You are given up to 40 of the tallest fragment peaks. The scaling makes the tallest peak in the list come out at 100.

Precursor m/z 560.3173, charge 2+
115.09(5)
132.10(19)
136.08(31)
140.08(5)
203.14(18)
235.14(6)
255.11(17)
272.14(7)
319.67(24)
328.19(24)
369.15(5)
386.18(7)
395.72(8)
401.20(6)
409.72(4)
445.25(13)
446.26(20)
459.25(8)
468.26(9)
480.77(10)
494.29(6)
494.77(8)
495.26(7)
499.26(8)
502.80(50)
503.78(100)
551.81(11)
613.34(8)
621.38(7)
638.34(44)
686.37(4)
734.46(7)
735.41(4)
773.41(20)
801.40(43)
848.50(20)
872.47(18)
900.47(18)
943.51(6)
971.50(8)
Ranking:
1. DRNIRYVAL, 99%
PTMs: none | Elemental formula: C49H82N16O14 | Monoisotopic mass: 1118.6196 Da | Error: +0.4 ppm | From protein: AP-1 complex subunit gamma-like 2 (AP1G2, O75843) | Protein's organism: Homo sapiens | Neutral mass: 1118.620 Da
Peak identities:
115.09(5) [?]
132.10(19) [y1]
136.08(31) [Y immonium]
140.08(5) [?]
203.14(18) [y2]
235.14(6) [?]
255.11(17) [b2-NH3]
272.14(7) [b2]
319.67(24) [b5-NH3++]
328.19(24) [b5++]
369.15(5) [b3-NH3]
386.18(7) [b3]
395.72(8) [?]
401.20(6) [b6-NH3++]
409.72(4) [b6++]
445.25(13) [?]
446.26(20) [?]
459.25(8) [b7++]
468.26(9) [?]
480.77(10) [?]
494.29(6) [y8-NH3++]
494.77(8) [b8++]
495.26(7) [?]
499.26(8) [b4]
502.80(50) [y8++]
503.78(100) [?]
551.81(11) [precursor-NH3++]
613.34(8) [?]
621.38(7) [?]
638.34(44) [b5-NH3]
686.37(4) [?]
734.46(7) [y6]
735.41(4) [?]
773.41(20) [?]
801.40(43) [b6-NH3]
848.50(20) [y7]
872.47(18) [?]
900.47(18) [b7-NH3]
943.51(6) [?]
971.50(8) [b8-NH3]

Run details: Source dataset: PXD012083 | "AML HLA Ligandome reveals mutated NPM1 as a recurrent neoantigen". The sample material stems from Homo sapiens. Experimental condition: material: peripheral blood mononuclear cells; clinical group: acute myeloid leukemia; extract: HLA-bound peptides (immunoprecipitation). Protease digestion: not performed. Fragmentation technique: HCD.